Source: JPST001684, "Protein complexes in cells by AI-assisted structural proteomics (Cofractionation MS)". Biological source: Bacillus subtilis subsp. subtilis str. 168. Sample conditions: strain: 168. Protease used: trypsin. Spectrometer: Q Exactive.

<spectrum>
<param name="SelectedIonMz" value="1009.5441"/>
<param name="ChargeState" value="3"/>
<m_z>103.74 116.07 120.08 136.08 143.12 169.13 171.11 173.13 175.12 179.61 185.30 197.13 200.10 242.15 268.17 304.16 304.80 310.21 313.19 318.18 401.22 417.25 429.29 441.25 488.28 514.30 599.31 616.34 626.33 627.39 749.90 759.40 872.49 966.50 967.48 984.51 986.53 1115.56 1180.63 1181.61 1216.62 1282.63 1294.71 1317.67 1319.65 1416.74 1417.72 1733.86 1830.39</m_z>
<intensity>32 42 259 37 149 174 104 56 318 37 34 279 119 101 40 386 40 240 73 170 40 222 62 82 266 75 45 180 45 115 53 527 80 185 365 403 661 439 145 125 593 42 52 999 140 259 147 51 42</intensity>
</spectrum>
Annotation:
175.12	y1
304.16	y2
417.25	y3
488.28	y4
616.34	y5
759.40	y6
872.49	y7
986.53	y8
1115.56	y9
1216.62	y10
1317.67	y11
1416.74	y12
171.11	b2
242.15	b3
441.25	b5
984.51	b11
1180.63	b13
599.31	y5-NH3
966.50	b11-H2O
967.48	b11-NH3
143.12	a2
169.13	VP-CO internal
197.13	VP internal
200.10	AQ internal
310.21	PVI internal
313.19	IAQ internal
318.18	IFG internal
514.30	PVIFG internal
627.39	PVIFGI internal
120.08	imm. F
Top hit: GIAQAANTTGVPVIFGIVTTENIE(me)QAIER, 0.90
Formula: C133H220N36O44; Mass error: +0.7 ppm; Explained intensity: 88%; Protein match: 6,7-dimethyl-8-ribityllumazine synthase (ribH, P11998); Position in protein: 99-127; Protein's organism: Bacillus subtilis; Observed mass: 3025.610 Da; Residues the ladder does not order: G1-I2, Q4-A5, A6-V11, P12-V13, I14-I17